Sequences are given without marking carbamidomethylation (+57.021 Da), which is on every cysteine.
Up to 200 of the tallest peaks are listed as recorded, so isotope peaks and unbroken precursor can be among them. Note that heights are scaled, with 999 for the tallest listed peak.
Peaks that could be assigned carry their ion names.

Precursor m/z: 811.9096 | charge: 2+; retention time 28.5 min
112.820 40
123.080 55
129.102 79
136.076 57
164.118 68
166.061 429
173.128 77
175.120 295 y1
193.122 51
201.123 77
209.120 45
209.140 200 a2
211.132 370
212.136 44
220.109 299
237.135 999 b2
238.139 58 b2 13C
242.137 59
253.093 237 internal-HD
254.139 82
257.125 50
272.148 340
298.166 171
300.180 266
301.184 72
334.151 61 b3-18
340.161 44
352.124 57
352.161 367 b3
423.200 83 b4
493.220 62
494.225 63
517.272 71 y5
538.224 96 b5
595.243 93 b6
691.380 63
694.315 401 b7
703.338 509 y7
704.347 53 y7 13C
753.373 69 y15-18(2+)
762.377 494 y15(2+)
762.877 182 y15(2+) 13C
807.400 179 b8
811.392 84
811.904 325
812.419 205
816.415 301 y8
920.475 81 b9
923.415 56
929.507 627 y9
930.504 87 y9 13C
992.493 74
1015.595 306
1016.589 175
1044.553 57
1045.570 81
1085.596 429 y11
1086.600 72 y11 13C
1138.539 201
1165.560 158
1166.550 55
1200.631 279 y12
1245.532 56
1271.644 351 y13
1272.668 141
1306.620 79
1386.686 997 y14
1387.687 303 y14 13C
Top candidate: VHDADGVLLGEAAAER
Reliability: confident, 99%
Lower-ranked matches: none
Modified residues: none; Precursor error: -0.8 ppm; Share of listed intensity explained: 61%; Cleavages seen: 11 of 15; Measured neutral mass: 1621.805 Da; Residues the ladder does not order: G10-E11, A12-E15

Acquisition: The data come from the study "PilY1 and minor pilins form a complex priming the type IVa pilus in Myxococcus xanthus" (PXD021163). organism=Myxococcus xanthus DK 1622. The sample: strain: DK1622 derivative. Proteins were proteolysed with trypsin. Spectra from Q Exactive.